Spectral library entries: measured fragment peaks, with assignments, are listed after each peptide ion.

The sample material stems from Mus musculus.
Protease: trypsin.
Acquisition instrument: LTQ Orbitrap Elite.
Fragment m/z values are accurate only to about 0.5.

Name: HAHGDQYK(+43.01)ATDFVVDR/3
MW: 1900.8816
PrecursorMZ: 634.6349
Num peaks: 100
290.09 4 y2
303.14 3
389.16 8 y3
405.14 5
445.50 5
462.04 3
469.31 8
482.37 12
488.26 10 y4
490.80 35 b8^2
504.72 6
515.37 3
517.34 4
517.99 14 b5 or b9-17^2
526.26 30 b9^2
527.22 13
538.19 3
547.15 4
548.23 3
555.62 5
559.30 4
560.25 3
562.32 4
567.96 12 b10-18^2
576.95 13 b10^2 or b15^3
578.22 4
583.20 9
583.83 7
584.68 3
588.19 5
589.19 3
590.28 3
591.17 5
598.36 3
599.80 14
601.47 3
603.66 3
604.55 5
605.65 14
608.47 5
610.25 3
611.37 3
612.14 3
613.00 11
614.44 36
616.40 12
617.20 31
618.56 55
620.45 100
621.49 11
623.06 40
624.28 3
624.91 11
625.62 77
646.25 3 b6
667.03 3
675.39 5
676.39 11
684.18 3
688.66 3
693.69 3
698.79 3
699.73 3
703.29 3
704.33 3
707.84 10 b12^2
708.54 3
718.25 3
722.40 6
733.31 3
734.69 10
738.24 4
739.24 21
744.14 4
745.22 3
749.07 5
750.39 12 y6 or y12^2
751.40 6
757.53 11 b13^2
766.03 3
771.07 4
781.62 6
785.40 3
786.99 4
791.26 4
793.28 4
801.63 7
807.03 6
809.30 5 b7
811.66 3
814.65 6
826.28 9
851.38 17 y7
852.39 6 y7 isotope
864.64 5
904.46 3
907.43 4
922.41 20 y8
923.41 7 y8 isotope
963.57 3
Match confidence: 0.90